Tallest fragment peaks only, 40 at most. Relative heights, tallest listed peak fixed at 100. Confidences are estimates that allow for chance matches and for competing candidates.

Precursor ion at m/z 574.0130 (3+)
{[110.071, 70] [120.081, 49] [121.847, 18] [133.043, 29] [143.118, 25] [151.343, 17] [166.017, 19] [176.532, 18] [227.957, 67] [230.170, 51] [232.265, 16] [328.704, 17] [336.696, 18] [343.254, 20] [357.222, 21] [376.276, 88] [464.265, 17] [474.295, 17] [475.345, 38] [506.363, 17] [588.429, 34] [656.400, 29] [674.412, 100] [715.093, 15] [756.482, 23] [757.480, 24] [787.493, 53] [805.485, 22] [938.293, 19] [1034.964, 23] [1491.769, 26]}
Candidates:
  [TMT6plex]-IMTVLQGC[Carbamidomethyl]LVK[TMT6plex] (0.99)
Modifications: a TMT 6/10/11-plex tag on the N-terminus, carbamidomethylation on C8 and a TMT 6/10/11-plex tag on K11
Molecular formula: C71[13C]8H140N16[15N]2O19S2
Theoretical neutral mass: 1719.0193 Da
Mass error: -1.2 ppm
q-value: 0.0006
Order taken from the database: T3-V4, G7-C8
Peaks accounted for: 376.276 -> y1; 475.345 -> y2; 588.429 -> y3; 805.485 -> y5; 343.254 -> b1; 474.295 -> b2; 674.412 -> b4; 787.493 -> b5; 656.400 -> b4-H2O; 133.043 -> Imm-C(cam); 230.170 -> tag ion

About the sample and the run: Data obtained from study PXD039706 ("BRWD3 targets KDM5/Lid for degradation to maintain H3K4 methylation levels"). Organism of origin: Drosophila melanogaster. Proteins were proteolysed with trypsin. Note that the data were acquired on Orbitrap Fusion with HCD fragmentation.